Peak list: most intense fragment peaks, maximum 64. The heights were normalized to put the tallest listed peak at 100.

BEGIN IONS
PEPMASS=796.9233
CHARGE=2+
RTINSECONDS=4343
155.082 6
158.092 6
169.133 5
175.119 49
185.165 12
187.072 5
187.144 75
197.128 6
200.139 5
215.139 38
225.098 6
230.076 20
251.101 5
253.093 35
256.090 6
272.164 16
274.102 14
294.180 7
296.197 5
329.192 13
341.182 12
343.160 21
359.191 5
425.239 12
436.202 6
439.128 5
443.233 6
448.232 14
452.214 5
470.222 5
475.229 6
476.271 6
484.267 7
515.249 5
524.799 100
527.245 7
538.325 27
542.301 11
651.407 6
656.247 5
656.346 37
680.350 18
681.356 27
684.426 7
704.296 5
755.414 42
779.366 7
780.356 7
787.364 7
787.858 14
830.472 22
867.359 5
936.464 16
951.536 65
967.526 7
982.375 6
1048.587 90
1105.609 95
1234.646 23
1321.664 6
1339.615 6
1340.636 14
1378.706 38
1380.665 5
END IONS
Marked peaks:
mz,ion
175.119,y_1 +R
329.192,y_3 +GP
443.233,y_4 +N
542.301,y_5 +V
656.346,y_6 +N
755.414,y_7 +V
951.536,y_9 +PV
476.271,y_9^2+
1048.587,y_10 +P
524.799,y_10^2+
1105.609,y_11 +G
1234.646,y_12 +E
1378.706,y_14 +GS
215.139,b_2 +TL
272.164,b_3 +G
359.191,b_4 +S
1321.664,b_14
158.092,y_1-NH3
197.128,b_2-H2O
341.182,b_4-H2O
470.222,b_5-H2O
527.245,b_6-H2O
187.144,a_2
155.082,GP internal
187.072,EG internal
256.090,GSE-H2O internal
274.102,GSE internal
294.180,PPV internal
296.197,PVV internal
Candidate peptides:
- TLGSEGPPVVNVNGPR | high
Mods: none | Mass error: +0.1 ppm | Bonds covered: 13 of 15 | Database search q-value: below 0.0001 | From protein: dihydrouracil dehydrogenase (NAD(+)) (SPO1777, Q5LSJ1) | Taxon: Ruegeria pomeroyi | Measured neutral mass: 1591.832 Da | Order taken from the database: T1-L2, P8-V9

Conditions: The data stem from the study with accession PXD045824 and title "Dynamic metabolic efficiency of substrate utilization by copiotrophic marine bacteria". Organisms in this study: Alteromonas macleodii and Ruegeria pomeroyi DSS-3. Sample details: strain: DSS-3; material: cells; medium: acetate. The peptides come from proteins digested with trypsin. Acquisition instrument: Orbitrap Fusion.